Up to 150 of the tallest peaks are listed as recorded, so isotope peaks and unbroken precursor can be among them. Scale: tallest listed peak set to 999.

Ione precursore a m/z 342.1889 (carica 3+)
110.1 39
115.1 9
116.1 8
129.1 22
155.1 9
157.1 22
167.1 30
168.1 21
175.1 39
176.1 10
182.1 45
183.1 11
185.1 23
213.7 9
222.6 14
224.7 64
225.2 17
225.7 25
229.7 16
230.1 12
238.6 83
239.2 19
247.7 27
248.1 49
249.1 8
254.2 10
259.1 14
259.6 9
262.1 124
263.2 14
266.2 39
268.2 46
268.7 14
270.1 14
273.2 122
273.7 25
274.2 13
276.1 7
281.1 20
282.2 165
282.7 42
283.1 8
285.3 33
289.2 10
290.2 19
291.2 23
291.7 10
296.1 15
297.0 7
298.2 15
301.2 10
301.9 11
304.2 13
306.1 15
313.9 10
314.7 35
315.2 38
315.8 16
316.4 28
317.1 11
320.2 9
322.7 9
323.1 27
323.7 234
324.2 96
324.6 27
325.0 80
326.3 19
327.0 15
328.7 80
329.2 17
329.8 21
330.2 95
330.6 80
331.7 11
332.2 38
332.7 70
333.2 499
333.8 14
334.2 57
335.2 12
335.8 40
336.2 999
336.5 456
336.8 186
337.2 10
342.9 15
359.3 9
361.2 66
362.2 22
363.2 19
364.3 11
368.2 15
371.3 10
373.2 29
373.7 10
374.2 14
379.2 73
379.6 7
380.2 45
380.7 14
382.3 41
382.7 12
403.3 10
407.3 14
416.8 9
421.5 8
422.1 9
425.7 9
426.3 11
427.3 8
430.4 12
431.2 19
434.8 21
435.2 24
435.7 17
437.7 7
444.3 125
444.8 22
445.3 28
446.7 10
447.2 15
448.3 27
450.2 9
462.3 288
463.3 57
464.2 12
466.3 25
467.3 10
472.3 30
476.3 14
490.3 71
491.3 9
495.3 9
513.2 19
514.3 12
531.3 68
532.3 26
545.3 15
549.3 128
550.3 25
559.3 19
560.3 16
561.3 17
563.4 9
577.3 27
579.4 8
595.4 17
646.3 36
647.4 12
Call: HKIPSEASR, probability 0.99
Modifications: none
Formula: C43H73N15O14
Precursor error: -1.2 ppm
Matched intensity: 48%
Cleavages seen: 7 of 8
Annotated peaks: [(336.2, "parent-18^3+"), (333.2, "y3"), (462.3, "y4"), (323.7, "y6^2+"), (282.2, "b5^2+"), (549.3, "y5"), (444.3, "y8^2+ or y4-18"), (262.1, "y2"), (273.2, "b5-18^2+"), (238.6, "b4^2+"), (379.2, "b3"), (361.2, "b3-18"), (463.3, "y4 13C"), (248.1, "b2-18"), (266.2, "b2"), (175.1, "y1"), (646.3, "y6"), (550.3, "y5 13C"), (647.4, "y6 13C")]

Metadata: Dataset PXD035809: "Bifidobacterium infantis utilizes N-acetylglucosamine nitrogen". The study covers Bifidobacterium longum subsp. infantis and Bifidobacterium longum subsp. infantis ATCC 15697 = JCM 1222 = DSM 20088. Conditions of this sample: strain: ATCC 15697 (UMA 272); material: cells; medium: modified MRS with L-cysteine 0.03% only; time: mid-exponential phase. Protein digestion was performed with trypsin. The data come from Orbitrap Fusion. Fragment masses are of low resolution, good to about 0.5 m/z.